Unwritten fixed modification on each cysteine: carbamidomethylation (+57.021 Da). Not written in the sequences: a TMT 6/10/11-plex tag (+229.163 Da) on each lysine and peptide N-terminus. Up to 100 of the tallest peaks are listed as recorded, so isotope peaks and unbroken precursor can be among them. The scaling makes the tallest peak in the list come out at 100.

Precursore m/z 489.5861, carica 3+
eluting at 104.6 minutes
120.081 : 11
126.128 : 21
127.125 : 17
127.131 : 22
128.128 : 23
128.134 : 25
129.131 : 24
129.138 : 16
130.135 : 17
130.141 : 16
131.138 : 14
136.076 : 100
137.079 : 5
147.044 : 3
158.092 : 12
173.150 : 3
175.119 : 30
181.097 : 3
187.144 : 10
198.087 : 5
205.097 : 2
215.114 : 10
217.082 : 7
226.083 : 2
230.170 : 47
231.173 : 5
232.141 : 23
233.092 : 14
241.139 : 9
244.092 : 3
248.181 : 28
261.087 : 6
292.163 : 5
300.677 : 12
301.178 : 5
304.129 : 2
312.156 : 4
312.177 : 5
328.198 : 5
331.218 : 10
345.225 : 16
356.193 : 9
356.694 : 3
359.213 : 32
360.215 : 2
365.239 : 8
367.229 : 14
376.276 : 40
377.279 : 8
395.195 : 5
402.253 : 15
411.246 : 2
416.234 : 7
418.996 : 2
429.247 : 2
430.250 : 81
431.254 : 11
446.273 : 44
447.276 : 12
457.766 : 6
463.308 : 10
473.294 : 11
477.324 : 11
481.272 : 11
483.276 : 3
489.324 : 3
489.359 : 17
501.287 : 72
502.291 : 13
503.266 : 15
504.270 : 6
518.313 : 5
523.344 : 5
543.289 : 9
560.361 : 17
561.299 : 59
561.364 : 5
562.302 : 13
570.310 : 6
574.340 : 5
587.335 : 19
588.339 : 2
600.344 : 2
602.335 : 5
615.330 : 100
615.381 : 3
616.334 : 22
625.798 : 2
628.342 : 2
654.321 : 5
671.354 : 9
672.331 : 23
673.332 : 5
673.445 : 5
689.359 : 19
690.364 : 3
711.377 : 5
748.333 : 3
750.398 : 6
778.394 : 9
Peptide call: EAANYQDTIGR
How sure: high
Theoretical neutral mass: 1465.7364 Da
Precursor error: +0.0 ppm
Intensity explained: 73%
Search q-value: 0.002
Protein match: Vimentin (VIM, P08670)
Taxon: Homo sapiens
Specificity: one end was not made by the enzyme
Marked peaks:
126.128,tag reporter
127.125,tag reporter
127.131,tag reporter
128.128,tag reporter
128.134,tag reporter
129.131,tag reporter
129.138,tag reporter
130.135,tag reporter
130.141,tag reporter
131.138,tag reporter
136.076,Imm-Y
137.079,Imm-Y+i
158.092,y1-NH3
175.119,y1
215.114,y2-NH3
217.082,DT internal
230.170,intact tag
231.173,intact tag+i
232.141,y2
244.092,QD internal
328.198,y3-NH3
331.218,a1
345.225,y3
359.213,b1
360.215,b1+i
402.253,a2
429.247,y4-NH3
430.250,b2
431.254,b2+i
446.273,y4
447.276,y4+i
473.294,a3
483.276,b3-H2O
501.287,b3
502.291,b3+i
543.289,y5-H2O
561.299,y5
562.302,y5+i
587.335,a4
588.339,a4+i
615.330,b4
616.334,b4+i
671.354,y6-H2O
672.331,y6-NH3
673.332,y6-NH3+i
689.359,y6
690.364,y6+i
750.398,a5
778.394,b5

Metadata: The sample was prepared from Homo sapiens. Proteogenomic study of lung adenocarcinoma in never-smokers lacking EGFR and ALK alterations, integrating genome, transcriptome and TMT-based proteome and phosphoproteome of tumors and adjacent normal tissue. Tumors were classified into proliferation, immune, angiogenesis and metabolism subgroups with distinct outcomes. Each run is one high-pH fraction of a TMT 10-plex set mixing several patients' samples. Conditions of this sample: material: lung tissue; clinical group: never-smoker lung adenocarcinoma without EGFR or ALK alteration; extract: tryptic peptides, high-pH reversed-phase fraction, global proteome; fraction: 13. Enzymatic digestion was performed using trypsin. The peptide ions were fragmented by HCD; the mass spectrometer was Q Exactive.